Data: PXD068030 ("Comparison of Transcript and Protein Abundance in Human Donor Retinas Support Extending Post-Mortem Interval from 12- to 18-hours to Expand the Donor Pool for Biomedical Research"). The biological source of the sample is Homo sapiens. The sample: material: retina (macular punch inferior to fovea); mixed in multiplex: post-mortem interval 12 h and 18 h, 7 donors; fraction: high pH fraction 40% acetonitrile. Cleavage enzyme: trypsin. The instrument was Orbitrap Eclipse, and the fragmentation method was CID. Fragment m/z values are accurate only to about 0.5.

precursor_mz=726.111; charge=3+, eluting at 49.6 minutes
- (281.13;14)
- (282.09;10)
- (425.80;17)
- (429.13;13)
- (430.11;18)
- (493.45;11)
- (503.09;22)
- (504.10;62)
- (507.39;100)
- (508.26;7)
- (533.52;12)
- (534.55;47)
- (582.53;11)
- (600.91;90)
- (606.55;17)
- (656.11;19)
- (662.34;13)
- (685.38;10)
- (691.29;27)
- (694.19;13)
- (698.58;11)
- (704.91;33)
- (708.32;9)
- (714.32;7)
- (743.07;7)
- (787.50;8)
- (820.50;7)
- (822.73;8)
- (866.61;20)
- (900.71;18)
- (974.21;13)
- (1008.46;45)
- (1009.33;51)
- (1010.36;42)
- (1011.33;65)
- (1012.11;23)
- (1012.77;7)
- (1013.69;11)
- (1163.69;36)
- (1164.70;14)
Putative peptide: (tmtpro)-K(tmtpro)LYPTVGK(tmtpro)PSSS
Probability: 0.98
Other candidates: n/a
Mods: a TMTpro tag on the N-terminus, a TMTpro tag on K1 and a TMTpro tag on K8
Formula: C81[13C]21H169N17[15N]6O27
Theoretical neutral mass: 2175.3085 Da
Share of listed intensity explained: 41%
Backbone bonds with an ion: 7 of 11
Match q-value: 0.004
Protein: Mitochondrial fission process protein 1 (MTFP1, Q9UDX5)
Organism: Homo sapiens
Assignments: b(2)²⁺ at 425.80; b(3)²⁺ at 507.39; y(9)²⁺ at 582.53; b(8)³⁺ at 600.91; b(5)²⁺ at 606.55; b(6)²⁺ at 656.11; b(10)³⁺ at 662.34; b(11)³⁺ at 691.29; a(2) at 822.73; y(6) at 866.61; b(8)²⁺ at 900.71; b(3) at 1013.69; y(9) at 1163.69; y(9) isotope at 1164.70